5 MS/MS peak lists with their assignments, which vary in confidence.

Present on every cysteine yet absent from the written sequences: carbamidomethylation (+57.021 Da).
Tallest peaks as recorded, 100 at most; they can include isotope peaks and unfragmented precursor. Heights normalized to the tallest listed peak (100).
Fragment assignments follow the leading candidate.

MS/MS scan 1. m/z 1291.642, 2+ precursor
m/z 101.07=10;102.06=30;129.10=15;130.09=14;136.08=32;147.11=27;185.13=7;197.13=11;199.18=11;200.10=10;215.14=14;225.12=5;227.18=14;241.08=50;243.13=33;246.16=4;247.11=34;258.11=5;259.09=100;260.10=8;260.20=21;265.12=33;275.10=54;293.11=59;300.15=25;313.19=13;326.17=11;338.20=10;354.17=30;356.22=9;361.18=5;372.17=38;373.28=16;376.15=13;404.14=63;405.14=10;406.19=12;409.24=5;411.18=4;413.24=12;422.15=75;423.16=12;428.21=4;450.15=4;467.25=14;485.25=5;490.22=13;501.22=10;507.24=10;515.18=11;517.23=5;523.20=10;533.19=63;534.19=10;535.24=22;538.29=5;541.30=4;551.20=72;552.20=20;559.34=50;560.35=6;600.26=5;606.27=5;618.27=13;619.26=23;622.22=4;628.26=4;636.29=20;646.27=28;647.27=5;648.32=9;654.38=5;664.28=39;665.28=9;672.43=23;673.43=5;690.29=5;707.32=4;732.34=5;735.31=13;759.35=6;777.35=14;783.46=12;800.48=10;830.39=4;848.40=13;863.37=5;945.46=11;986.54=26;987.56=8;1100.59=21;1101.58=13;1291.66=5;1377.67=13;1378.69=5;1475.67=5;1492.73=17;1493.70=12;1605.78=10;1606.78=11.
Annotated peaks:
  147.11 y1 +K
  260.20 y2 +I
  373.28 y3 +L
  559.34 y5 +GE
  672.43 y6 +L
  800.48 y7 +Q
  986.54 y9 +GE
  1100.59 y10 +N
  1492.73 y13 +DNY
  1605.78 y14 +I
  293.11 b2 +EY
  422.15 b3 +E
  551.20 b4 +E
  664.28 b5 +I
  777.35 b6 +L
  848.40 b7 +A
  129.10 y1-H2O
  130.09 y1-NH3
  783.46 y7-NH3
  275.10 b2-H2O
  404.14 b3-H2O
  533.19 b4-H2O
  646.27 b5-H2O
  759.35 b6-H2O
  830.39 b7-H2O
  102.06 a1
  265.12 a2
  523.20 a4
  636.29 a5
  185.13 LA internal
  199.18 IL-CO internal
  200.10 AQ internal
  215.14 EI-CO internal
  225.12 EI-H2O internal
  227.18 IL internal
  241.08 EE-H2O internal
  243.13 EI internal
  258.11 EQ internal
  259.09 EE internal
  300.15 LGE internal
  313.19 LAQ internal
  338.20 EIL-H2O internal
  354.17 EEI-H2O internal
  356.22 EIL internal
  372.17 EEI internal
  413.24 LGEL internal
  428.21 AQID internal
  535.24 YEEI internal
  101.07 Imm-Q
  136.08 Imm-Y
  260.10 EE internal M+1
  405.14 b3-H2O M+1
  423.16 b3 M+1
  534.19 b4-H2O M+1
  552.20 b4 M+1
  560.35 y5 M+1
  647.27 b5-H2O M+1
  673.43 y6 M+1
  1606.78 y14 M+1
ID: EYEEILAQIDNYNGEQLGELIK selected as M+1
Confidence in the match: strong
PTMs: none
Formula: C114H177N27O41
Bonds covered: 16 of 21
Order taken from the database: E1-Y2, D10-Y12, G14-E15, G18-E19

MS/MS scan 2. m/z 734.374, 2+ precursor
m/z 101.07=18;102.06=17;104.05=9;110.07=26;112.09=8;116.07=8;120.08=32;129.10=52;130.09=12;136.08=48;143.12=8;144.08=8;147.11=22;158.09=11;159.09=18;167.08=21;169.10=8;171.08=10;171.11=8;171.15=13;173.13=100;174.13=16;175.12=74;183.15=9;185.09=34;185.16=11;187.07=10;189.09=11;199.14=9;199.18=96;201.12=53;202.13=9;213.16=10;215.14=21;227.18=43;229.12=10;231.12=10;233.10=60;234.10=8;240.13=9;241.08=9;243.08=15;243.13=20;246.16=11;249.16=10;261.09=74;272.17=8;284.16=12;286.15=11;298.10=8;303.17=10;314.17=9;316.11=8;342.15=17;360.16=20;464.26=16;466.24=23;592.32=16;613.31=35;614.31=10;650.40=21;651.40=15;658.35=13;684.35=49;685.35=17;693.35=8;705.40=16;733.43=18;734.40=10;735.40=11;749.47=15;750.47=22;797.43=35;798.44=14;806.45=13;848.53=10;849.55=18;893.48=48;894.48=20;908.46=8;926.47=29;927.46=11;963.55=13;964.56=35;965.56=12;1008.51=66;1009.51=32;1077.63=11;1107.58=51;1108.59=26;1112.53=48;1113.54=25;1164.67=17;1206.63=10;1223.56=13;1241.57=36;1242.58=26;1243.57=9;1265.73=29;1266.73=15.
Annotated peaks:
  175.12 y1 +R
  246.16 y2 +A
  464.26 y4 +FA
  592.32 y5 +Q
  705.40 y6 +L
  806.45 y7 +T
  893.48 y8 +S
  1008.51 y9 +D
  1107.58 y10 +V
  261.09 b2 +EM
  360.16 b3 +V
  158.09 y1-NH3
  243.08 b2-H2O
  342.15 b3-H2O
  102.06 a1
  233.10 a2
  314.17 VVD internal
  101.07 Imm-Q
  104.05 Imm-M
  112.09 Imm-R-NH3
  120.08 Imm-F
  234.10 a2 M+1
  894.48 y8 M+1
  1009.51 y9 M+1
  1108.59 y10 M+1
ID: EMVVDSTLQFAAR selected as M+1
Confidence in the match: very strong
PTMs: none
Formula: C63H103N17O21S
Bonds covered: 10 of 12
Order taken from the database: E1-M2, F10-A11

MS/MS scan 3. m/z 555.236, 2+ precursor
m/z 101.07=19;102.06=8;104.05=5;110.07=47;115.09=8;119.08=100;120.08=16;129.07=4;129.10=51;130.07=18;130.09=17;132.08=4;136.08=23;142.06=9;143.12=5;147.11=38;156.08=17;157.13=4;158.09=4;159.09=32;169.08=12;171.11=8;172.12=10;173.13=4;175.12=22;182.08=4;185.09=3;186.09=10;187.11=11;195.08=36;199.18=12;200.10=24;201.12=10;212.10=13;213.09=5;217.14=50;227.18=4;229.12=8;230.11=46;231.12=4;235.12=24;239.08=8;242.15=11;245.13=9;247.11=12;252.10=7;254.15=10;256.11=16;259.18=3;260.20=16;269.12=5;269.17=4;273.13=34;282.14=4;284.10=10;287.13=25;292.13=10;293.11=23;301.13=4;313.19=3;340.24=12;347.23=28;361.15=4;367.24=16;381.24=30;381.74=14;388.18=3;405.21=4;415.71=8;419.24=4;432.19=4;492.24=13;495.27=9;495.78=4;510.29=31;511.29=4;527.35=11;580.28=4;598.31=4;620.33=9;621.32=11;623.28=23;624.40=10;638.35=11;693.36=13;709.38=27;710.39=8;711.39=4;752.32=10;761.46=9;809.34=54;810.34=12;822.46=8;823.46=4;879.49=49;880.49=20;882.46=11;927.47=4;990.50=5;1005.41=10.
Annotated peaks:
  175.12 y1 +R
  405.21 y3 +SE[Methyl]
  492.24 y4 +S
  623.28 y5 +M
  752.32 y6 +E
  809.34 y7 +G
  301.13 b2 +NW
  158.09 y1-NH3
  388.18 y3-NH3
  284.10 b2-NH3
  273.13 a2
  102.06 Imm-E
  104.05 Imm-M
  159.09 Imm-W
  810.34 y7 M+1
ID: NWGEMSSE[Methyl]R
Confidence in the match: moderate

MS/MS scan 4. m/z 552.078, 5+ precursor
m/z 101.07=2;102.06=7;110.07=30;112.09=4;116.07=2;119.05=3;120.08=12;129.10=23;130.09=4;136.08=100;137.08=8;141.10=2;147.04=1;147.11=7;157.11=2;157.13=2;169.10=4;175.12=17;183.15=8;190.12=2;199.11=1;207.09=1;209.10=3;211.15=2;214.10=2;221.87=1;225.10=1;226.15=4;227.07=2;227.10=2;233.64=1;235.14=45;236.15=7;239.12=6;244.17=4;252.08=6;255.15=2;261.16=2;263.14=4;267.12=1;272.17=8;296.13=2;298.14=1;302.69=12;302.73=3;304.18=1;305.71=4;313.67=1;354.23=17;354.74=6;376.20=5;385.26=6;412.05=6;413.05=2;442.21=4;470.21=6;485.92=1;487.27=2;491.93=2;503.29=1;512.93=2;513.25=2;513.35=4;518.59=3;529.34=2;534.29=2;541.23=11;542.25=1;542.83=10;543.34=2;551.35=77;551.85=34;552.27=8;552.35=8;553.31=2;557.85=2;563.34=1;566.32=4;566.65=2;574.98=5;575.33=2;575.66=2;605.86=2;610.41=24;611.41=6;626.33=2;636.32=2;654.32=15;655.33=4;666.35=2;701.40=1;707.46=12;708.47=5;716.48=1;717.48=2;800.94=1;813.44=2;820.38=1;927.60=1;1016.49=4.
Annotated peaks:
  175.12 y1 +R
  272.17 y2 +P
  385.26 y3 +L
  513.35 y4 +K
  610.41 y5 +P
  305.71 y5 2+
  707.46 y6 +P
  354.23 y6 2+
  263.14 b2 +YV
  157.11 y1-H2O
  255.15 y2-NH3
  654.32 b13-H3PO4 2+
  235.14 a2
  183.15 LP-CO internal
  199.11 PT internal
  207.09 SH-H2O internal
  209.10 HA internal
  211.15 LP internal
  225.10 SH internal
  226.15 PK internal
  239.12 TH internal
  110.07 Imm-H
  112.09 Imm-R-NH3
  136.08 Imm-Y
  137.08 Imm-Y M+1
  236.15 a2 M+1
  354.74 y6 2+ M+1
  611.41 y5 M+1
  708.47 y6 M+1
ID: YVS[Phospho]GTSHALPPTNTHTTTTPPKLPR selected as M+2
Confidence in the match: very weak
Also possible: YVSGTSHALPPTNTHTTTT[Phospho]PPKLPR selected as M+2, very weak; YVSGTSHALPPTNTHT[Phospho]TTTPPKLPR selected as M+2, very weak; YVSGTS[Phospho]HALPPTNTHTTTTPPKLPR selected as M+2, very weak
The fragments leave the site open.

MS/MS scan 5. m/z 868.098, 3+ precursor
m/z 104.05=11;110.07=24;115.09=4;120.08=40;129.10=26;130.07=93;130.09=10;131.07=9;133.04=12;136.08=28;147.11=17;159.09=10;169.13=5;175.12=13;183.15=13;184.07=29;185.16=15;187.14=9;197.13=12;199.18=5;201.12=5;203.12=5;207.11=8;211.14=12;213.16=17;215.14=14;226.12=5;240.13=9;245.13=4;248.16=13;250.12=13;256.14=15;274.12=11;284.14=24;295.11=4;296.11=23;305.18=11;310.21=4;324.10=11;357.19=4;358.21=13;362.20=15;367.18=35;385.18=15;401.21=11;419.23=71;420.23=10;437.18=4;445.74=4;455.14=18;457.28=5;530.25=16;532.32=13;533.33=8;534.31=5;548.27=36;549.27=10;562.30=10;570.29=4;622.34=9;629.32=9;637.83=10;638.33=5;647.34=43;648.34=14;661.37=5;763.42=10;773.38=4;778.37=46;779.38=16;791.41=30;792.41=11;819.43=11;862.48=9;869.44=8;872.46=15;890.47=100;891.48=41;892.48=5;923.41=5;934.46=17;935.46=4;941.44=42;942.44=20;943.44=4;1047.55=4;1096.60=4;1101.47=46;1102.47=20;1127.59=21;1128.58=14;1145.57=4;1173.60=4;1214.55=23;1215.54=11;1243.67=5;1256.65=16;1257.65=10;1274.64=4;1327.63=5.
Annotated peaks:
  147.11 y1 +K
  248.16 y2 +T
  305.18 y3 +G
  362.20 y4 +G
  419.23 y5 +G
  548.27 y6 +E
  647.34 y7 +V
  778.37 y8 +M
  941.44 y9 +Y
  1101.47 y10 +C
  1214.55 y11 +L
  1327.63 y12 +L
  197.13 b2 +VP
  310.21 b3 +L
  457.28 b4 +F
  661.37 b6 +GF
  819.43 b8 +TG
  890.47 b9 +A
  1173.60 b11 +PW
  1274.64 b12 +T
  129.10 y1-H2O
  130.09 y1-NH3
  401.21 y5-H2O
  530.25 y6-H2O
  629.32 y7-H2O
  872.46 b9-H2O
  1256.65 b12-H2O
  169.13 a2
  862.48 a9
  183.15 PL-CO internal
  187.14 TL-CO internal
  211.14 PL internal
  215.14 TL internal
  226.12 GAP internal
  256.14 PW-CO internal
  274.12 LC internal
  284.14 PW internal
  295.11 YM internal
  296.11 CY-CO internal
  324.10 CY internal
  358.21 PLF internal
  367.18 PWT-H2O internal
  385.18 PWT internal
  437.18 LCY internal
  455.14 CYM internal
  104.05 Imm-M
  120.08 Imm-F
  133.04 Imm-C(cam)
  136.08 Imm-Y
  159.09 Imm-W
  420.23 y5 M+1
  549.27 y6 M+1
  648.34 y7 M+1
  779.38 y8 M+1
  891.48 b9 M+1
  892.48 b9 M+2
  942.44 y9 M+1
  943.44 y9 M+2
  1102.47 y10 M+1
  1257.65 b12-H2O M+1
ID: VPLFGFTGAPWTLLCYMVEGGGTK selected as M+1
Confidence in the match: very strong
PTMs: only the fixed ones
Formula: C122H181N27O32S2
Bonds covered: 19 of 23
Order taken from the database: V1-P2, G5-F6, T7-G8, P10-W11

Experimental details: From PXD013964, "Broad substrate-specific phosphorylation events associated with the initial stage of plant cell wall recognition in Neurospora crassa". Taxon: Neurospora crassa. Digestion protease: trypsin. Instrument for these spectra: Q Exactive.